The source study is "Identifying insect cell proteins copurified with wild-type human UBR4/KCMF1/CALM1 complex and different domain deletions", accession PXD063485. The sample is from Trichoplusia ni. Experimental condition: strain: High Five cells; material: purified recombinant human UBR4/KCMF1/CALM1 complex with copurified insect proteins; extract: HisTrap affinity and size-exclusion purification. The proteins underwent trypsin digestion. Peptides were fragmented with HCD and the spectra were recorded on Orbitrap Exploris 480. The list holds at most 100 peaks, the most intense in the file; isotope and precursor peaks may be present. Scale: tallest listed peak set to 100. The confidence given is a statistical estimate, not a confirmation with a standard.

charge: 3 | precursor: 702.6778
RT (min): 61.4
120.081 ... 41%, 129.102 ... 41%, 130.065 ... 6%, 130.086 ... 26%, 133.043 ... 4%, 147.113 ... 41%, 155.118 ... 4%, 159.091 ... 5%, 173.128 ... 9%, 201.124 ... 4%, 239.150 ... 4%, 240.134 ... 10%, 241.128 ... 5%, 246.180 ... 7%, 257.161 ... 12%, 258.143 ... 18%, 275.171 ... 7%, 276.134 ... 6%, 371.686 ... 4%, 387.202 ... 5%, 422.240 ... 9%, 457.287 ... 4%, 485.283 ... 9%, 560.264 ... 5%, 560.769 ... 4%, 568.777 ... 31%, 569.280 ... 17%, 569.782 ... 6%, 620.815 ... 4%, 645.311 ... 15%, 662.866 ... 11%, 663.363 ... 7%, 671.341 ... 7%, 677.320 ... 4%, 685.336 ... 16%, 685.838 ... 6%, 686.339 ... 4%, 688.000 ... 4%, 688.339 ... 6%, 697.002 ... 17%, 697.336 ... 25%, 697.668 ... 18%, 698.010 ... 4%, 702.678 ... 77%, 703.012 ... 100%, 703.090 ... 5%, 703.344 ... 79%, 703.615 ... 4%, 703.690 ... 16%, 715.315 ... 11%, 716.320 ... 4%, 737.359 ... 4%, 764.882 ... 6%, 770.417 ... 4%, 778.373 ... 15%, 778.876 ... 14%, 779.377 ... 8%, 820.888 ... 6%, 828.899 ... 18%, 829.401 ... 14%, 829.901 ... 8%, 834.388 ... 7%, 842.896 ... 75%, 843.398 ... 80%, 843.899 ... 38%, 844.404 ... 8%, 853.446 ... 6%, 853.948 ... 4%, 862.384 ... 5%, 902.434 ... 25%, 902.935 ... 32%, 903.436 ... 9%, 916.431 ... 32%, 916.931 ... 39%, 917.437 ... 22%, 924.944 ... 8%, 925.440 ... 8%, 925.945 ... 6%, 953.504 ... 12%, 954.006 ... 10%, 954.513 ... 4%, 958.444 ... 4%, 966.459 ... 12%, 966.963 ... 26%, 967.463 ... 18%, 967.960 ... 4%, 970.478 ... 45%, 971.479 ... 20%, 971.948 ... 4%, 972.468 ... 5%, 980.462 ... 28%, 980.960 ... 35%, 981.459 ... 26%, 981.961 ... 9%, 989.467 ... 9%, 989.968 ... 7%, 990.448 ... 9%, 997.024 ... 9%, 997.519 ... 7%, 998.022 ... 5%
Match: TRQVC[+57.0215]PLDNREWEFQK
Estimated probability: 99%
Close rivals: none found
Mods: carbamidomethylation on C5
Elemental formula: C91H140N28O28S
Calculated monoisotopic mass: 2105.0113 Da
Mass error: +0.1 ppm
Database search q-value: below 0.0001
Source protein: RING-box protein 1A (LOC113508302, A0A7E5X1L0)
Protein positions: 95-110
Assigned peaks:
120.081,immonium F
129.102,y1-H2O+
130.086,y1-NH3+
133.043,immonium C(cam)
147.113,y1+
159.091,immonium W
241.128,b2-NH3+
257.161,y2-H2O+
258.143,y2-NH3+
275.171,y2+
276.134,internal FQ
371.686,b6++
422.240,y3+
457.287,a4+
485.283,b4+
560.264,y8-NH3++
560.769,y8-NH3++ M+1
568.777,y8++
569.280,y8++ M+1
569.782,y8++ M+2
620.815,b10++
645.311,b5+
685.336,b11++
685.838,b11++ M+1
686.339,b11++ M+2
697.002,parent-NH3+++
697.336,parent-NH3+++ M+1
697.668,parent-NH3+++ M+2
702.678,parent+++
703.012,parent+++ M+1
703.344,parent+++ M+2
737.359,y5+
778.373,b12++
778.876,b12++ M+1
779.377,b12++ M+2
834.388,b13-NH3++
842.896,b13++
843.398,b13++ M+1
843.899,b13++ M+2
844.404,b13++ M+3
916.431,b14++
916.931,b14++ M+1
917.437,b14++ M+2
924.944,y14++
925.440,y14++ M+1
925.945,y14++ M+2
970.478,b8+
971.479,b8+ M+1
971.948,b15-NH3++
980.462,b15++
980.960,b15++ M+1
981.459,b15++ M+2
981.961,b15++ M+3